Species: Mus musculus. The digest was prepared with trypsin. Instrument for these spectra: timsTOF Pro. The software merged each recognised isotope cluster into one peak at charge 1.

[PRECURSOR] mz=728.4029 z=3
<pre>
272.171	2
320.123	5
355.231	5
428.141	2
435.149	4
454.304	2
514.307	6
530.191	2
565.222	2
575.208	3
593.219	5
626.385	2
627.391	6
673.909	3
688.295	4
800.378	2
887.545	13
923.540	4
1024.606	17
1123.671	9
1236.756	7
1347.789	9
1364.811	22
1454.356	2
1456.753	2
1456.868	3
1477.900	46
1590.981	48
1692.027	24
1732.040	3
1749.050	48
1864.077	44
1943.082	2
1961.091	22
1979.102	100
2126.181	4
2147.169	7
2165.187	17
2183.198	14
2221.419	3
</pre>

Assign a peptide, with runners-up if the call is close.
1. GFDDGTLLQIVHFLLNKPR [firm, 99%]

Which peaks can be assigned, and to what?
y2+ 272.171; b3+ 320.123; internal LLQ 355.231; b4+ 435.149; internal LQIV 454.304; y4+ 514.307; a6+ 565.222; b6-H2O+ 575.208; b6+ 593.219; y5+ 627.391; b7-H2O+ 688.295; y7+ 887.545; y16-H2O++ 923.540; y8+ 1024.606; y9+ 1123.671; y10+ 1236.756; y11-NH3+ 1347.789; y11+ 1364.811; y12+ 1477.900; y13+ 1590.981; y14+ 1692.027; y15+ 1749.050; y16+ 1864.077; y17-H2O+ 1961.091; y17+ 1979.102; y18+ 2126.181; precursor+ 2183.198